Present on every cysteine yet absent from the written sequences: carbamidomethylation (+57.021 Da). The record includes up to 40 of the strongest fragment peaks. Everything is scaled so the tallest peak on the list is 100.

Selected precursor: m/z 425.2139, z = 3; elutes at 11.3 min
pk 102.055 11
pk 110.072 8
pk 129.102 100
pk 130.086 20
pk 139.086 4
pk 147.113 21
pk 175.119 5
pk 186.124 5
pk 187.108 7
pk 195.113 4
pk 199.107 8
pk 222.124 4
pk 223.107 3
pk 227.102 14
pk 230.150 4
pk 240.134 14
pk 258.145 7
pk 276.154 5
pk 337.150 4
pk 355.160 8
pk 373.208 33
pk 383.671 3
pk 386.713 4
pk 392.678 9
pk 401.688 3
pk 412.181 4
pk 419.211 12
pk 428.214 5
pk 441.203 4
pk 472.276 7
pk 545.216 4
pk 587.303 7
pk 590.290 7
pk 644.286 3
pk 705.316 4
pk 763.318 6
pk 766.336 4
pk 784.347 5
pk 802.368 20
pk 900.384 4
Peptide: EKDEGKDVPEK
Conf.: 0.99
Competing matches: n/a
PTMs: none
Formula: C53H88N14O22
Theoretical neutral mass: 1272.6198 Da
Bond coverage: 7 of 10
Protein: HNRNPUL1 (MEDL_64913, A0A8S3V861)
Protein's organism: Mytilus edulis
Observed mass: 1272.620 Da
Ions assigned:
pk 102.055 11 = a1
pk 110.072 8 = ?
pk 129.102 100 = y1-H2O
pk 130.086 20 = y1-NH3
pk 139.086 4 = ?
pk 147.113 21 = y1
pk 175.119 5 = ?
pk 186.124 5 = int. GK
pk 187.108 7 = y3++
pk 195.113 4 = ?
pk 199.107 8 = int. PE-CO
pk 222.124 4 = ?
pk 223.107 3 = ?
pk 227.102 14 = int. PE
pk 230.150 4 = a2
pk 240.134 14 = b2-H2O
pk 258.145 7 = b2
pk 276.154 5 = y2
pk 337.150 4 = ?
pk 355.160 8 = b3-H2O
pk 373.208 33 = y3
pk 383.671 3 = ?
pk 386.713 4 = y7++
pk 392.678 9 = b7-H2O++
pk 401.688 3 = ?
pk 412.181 4 = ?
pk 419.211 12 = precursor-H2O+++
pk 428.214 5 = ?
pk 441.203 4 = ?
pk 472.276 7 = y4
pk 545.216 4 = ?
pk 587.303 7 = y5
pk 590.290 7 = ?
pk 644.286 3 = ?
pk 705.316 4 = ?
pk 763.318 6 = ?
pk 766.336 4 = ?
pk 784.347 5 = b7-H2O
pk 802.368 20 = ?
pk 900.384 4 = ?

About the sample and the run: Derived from Mytilus edulis. Sample details: material: digestive gland mitochondria; extract: phosphoprotein enrichment; treatment: hypoxia-reoxygenation (10 min anoxia, 15 min reoxygenation). The digesting enzyme was trypsin. Instrument: Q Exactive.